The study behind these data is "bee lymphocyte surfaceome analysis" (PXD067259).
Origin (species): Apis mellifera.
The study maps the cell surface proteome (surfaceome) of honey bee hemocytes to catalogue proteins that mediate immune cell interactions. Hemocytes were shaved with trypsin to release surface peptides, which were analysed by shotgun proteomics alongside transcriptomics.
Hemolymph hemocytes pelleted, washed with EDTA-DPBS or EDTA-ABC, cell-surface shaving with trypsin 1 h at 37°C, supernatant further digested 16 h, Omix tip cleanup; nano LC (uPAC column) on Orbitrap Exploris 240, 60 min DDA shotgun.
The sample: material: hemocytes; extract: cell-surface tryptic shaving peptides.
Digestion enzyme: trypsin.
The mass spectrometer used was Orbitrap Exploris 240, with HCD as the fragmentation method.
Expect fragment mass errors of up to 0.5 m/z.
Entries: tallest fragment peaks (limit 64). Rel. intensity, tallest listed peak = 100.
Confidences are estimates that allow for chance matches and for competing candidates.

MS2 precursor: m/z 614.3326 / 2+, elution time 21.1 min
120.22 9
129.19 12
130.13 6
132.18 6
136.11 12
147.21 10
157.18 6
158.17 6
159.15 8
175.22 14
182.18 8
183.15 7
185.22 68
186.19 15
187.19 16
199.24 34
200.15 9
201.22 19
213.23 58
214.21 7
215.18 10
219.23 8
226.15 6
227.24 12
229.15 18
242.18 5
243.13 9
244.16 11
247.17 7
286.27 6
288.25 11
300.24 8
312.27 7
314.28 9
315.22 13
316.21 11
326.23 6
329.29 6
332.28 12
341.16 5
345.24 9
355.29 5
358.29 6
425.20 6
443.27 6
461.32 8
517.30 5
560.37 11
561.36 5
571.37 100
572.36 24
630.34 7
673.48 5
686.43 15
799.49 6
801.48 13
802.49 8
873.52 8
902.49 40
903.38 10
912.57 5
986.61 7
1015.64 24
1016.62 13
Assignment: VLITDDPEVAR [99%]
Mods: none; Error: -0.0 ppm; Share of listed intensity explained: 49%; Backbone bonds with an ion: 7 of 10; Organism: Apis mellifera; Cleavage: one end was not made by the enzyme
Peak assignments:
m/z 157.18: y1-H2O+
m/z 158.17: y1-NH3+
m/z 175.22: y1+
m/z 185.22: a2+
m/z 213.23: b2+
m/z 286.27: y5++
m/z 326.23: b3+
m/z 345.24: y3+
m/z 571.37: y5+
m/z 572.36: y5+ 13C
m/z 686.43: y6+
m/z 801.48: y7+
m/z 802.49: y7+ 13C
m/z 902.49: y8+
m/z 903.38: y8+ 13C
m/z 1015.64: y9+
m/z 1016.62: y9+ 13C